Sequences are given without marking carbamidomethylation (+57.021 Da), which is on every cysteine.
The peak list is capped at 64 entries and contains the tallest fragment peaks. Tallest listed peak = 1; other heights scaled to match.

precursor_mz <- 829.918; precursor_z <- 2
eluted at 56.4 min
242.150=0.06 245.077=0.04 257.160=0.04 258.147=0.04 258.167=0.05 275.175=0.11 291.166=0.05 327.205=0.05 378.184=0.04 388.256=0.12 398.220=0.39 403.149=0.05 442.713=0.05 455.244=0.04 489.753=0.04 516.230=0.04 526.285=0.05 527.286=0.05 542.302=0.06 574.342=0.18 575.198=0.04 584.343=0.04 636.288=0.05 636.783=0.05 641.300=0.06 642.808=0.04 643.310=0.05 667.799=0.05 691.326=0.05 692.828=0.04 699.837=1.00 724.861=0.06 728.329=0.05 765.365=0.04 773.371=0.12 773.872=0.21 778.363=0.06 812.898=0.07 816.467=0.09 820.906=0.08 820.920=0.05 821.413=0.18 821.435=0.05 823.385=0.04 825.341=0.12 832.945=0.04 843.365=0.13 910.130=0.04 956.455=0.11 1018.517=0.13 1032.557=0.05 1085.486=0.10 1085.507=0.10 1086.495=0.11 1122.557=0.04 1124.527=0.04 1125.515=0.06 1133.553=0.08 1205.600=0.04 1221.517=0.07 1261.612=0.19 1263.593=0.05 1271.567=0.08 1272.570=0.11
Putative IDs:
1) IFHGADSDIEWLQK: firm, 99%
Mods: none; Formula: C76H111N19O23; Monoisotopic mass: 1657.8100 Da; Intensity explained: 72%; Bond coverage: 12 of 13; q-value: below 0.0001
Interpreted peaks:
242.150=0.06 [internal LQ] 245.077=0.04 [unassigned] 257.160=0.04 [y2-H2O] 258.147=0.04 [y2-NH3] 258.167=0.05 [unassigned] 275.175=0.11 [y2] 291.166=0.05 [unassigned] 327.205=0.05 [unassigned] 378.184=0.04 [unassigned] 388.256=0.12 [y3] 398.220=0.39 [b3] 403.149=0.05 [unassigned] 442.713=0.05 [unassigned] 455.244=0.04 [b4] 489.753=0.04 [unassigned] 516.230=0.04 [unassigned] 526.285=0.05 [b5] 527.286=0.05 [unassigned] 542.302=0.06 [internal IEWL] 574.342=0.18 [y4] 575.198=0.04 [unassigned] 584.343=0.04 [unassigned] 636.288=0.05 [b11^2] 636.783=0.05 [unassigned] 641.300=0.06 [b6] 642.808=0.04 [unassigned] 643.310=0.05 [unassigned] 667.799=0.05 [unassigned] 691.326=0.05 [y12-NH3^2] 692.828=0.04 [b12^2] 699.837=1.00 [y12^2] 724.861=0.06 [unassigned] 728.329=0.05 [b7] 765.365=0.04 [unassigned] 773.371=0.12 [y13^2] 773.872=0.21 [y13^2 iso1] 778.363=0.06 [unassigned] 812.898=0.07 [unassigned] 816.467=0.09 [y6] 820.906=0.08 [p-H2O^2] 820.920=0.05 [unassigned] 821.413=0.18 [p-NH3^2] 821.435=0.05 [unassigned] 823.385=0.04 [unassigned] 825.341=0.12 [b8-H2O] 832.945=0.04 [unassigned] 843.365=0.13 [b8] 910.130=0.04 [unassigned] 956.455=0.11 [b9] 1018.517=0.13 [y8] 1032.557=0.05 [unassigned] 1085.486=0.10 [b10] 1085.507=0.10 [unassigned] 1086.495=0.11 [b10 iso1] 1122.557=0.04 [unassigned] 1124.527=0.04 [unassigned] 1125.515=0.06 [unassigned] 1133.553=0.08 [y9] 1205.600=0.04 [unassigned] 1221.517=0.07 [unassigned] 1261.612=0.19 [y11] 1263.593=0.05 [unassigned] 1271.567=0.08 [b11] 1272.570=0.11 [b11 iso1]

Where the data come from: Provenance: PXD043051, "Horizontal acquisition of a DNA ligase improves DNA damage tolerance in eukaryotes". Sample species: Adineta vaga. Recorded for this sample: material: whole animal soluble protein extract. Enzyme: trypsin. Measured on timsTOF Pro.